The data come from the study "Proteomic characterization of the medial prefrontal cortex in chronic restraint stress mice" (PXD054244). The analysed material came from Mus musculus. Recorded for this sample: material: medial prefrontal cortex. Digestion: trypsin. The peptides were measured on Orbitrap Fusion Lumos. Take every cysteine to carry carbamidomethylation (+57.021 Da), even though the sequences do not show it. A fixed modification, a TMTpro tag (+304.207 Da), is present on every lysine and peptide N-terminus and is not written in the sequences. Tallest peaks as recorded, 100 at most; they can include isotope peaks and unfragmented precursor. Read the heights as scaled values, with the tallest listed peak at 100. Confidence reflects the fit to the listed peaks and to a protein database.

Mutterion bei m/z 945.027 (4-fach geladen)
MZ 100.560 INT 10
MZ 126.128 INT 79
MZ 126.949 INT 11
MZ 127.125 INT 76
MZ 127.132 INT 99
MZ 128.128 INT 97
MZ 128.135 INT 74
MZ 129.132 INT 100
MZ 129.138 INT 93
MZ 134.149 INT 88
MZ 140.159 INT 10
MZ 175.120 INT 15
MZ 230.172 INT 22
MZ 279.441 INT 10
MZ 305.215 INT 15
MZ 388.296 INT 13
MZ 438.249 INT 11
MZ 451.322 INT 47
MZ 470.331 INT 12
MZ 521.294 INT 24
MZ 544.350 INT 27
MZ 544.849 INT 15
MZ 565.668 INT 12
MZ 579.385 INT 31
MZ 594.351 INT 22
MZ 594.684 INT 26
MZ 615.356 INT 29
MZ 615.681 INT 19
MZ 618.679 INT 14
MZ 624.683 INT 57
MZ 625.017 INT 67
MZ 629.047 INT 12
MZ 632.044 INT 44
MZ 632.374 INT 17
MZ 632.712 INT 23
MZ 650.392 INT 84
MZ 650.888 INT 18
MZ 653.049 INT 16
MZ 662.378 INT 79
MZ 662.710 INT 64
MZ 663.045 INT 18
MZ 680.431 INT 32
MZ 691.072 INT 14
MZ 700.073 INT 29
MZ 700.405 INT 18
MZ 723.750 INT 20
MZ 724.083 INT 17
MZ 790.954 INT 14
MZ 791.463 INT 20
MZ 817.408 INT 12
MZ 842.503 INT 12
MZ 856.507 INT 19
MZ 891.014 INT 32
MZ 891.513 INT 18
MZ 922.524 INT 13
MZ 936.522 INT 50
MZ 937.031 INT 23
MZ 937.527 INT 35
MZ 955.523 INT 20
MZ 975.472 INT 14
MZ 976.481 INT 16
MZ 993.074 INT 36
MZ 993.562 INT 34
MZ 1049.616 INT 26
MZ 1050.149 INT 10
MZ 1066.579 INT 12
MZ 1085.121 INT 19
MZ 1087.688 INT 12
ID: VNKHPDPTTLCLIAAEAGLTEEQTQK (confidence 90%)
Modified residues: only the fixed ones | Formula: C146[13C]21H277N37[15N]6O52S | Theoretical neutral mass: 3776.0600 Da | Backbone bonds with an ion: 11 of 25 | Protein's organism: Mus musculus | Residues whose order the peaks leave open: V1-H4, P5-D6, P7-L10, A15-T20, E21-Q23
Labelled peaks:
reporter ion 126.13
reporter ion 127.13
reporter ion 127.13
reporter ion 128.13
reporter ion 128.14
reporter ion 129.13
reporter ion 129.14
reporter ion 134.15
cleaved tag 305.22
y(1) 451.32
b(4)²⁺ 544.35
b(4)²⁺ 13C 544.85
y(2) 579.39
b(11)³⁺ 624.68
b(11)³⁺ 13C 625.02
b(6)²⁺ 650.39
b(6)²⁺ 13C 650.89
b(12)³⁺ 662.38
b(12)³⁺ 13C 662.71
b(12)³⁺ 13C2 663.05
y(3) 680.43
b(13)³⁺ 700.07
b(13)³⁺ 13C 700.41
b(14)³⁺ 723.75
b(14)³⁺ 13C 724.08
b(9)-H2O²⁺ 790.95
y(4)-NH3 791.46
b(10)²⁺ 856.51
b(11)²⁺ 936.52
b(11)²⁺ 13C 937.03
b(11)²⁺ 13C2 937.53
b(12)²⁺ 993.07
b(13)²⁺ 1049.62
y(6) 1066.58
b(14)²⁺ 1085.12
b(4) 1087.69